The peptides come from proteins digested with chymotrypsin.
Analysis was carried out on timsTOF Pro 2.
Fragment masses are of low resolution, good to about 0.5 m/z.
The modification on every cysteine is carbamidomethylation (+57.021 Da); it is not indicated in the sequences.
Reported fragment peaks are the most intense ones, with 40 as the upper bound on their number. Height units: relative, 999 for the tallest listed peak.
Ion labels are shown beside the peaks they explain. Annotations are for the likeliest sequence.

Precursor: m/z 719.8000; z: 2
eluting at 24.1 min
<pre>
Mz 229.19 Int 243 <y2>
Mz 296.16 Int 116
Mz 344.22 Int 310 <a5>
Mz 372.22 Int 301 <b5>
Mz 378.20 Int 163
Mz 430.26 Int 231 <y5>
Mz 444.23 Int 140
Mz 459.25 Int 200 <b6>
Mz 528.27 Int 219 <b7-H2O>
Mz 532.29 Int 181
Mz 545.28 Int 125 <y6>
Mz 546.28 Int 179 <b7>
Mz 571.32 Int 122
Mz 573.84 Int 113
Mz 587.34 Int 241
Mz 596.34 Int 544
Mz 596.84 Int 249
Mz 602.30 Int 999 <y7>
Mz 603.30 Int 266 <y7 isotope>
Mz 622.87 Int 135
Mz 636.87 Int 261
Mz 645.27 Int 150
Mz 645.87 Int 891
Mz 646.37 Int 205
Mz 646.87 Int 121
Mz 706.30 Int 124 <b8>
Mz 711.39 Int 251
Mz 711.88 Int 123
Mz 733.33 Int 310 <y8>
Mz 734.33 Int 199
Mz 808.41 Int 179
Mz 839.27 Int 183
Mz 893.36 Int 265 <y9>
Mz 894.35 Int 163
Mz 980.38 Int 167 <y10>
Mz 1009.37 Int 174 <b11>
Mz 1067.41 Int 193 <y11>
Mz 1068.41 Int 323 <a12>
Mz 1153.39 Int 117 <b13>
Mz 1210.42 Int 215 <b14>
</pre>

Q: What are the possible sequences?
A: GASGVSSCMGDSGGPL (99%)

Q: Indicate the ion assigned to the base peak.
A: m/z 602.30 is assigned as y7, that is, the last 7 residues (GDSGGPL), charge 1+.

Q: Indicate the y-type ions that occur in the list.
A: y2, y5, y6, y7, y8, y9, y10 and y11.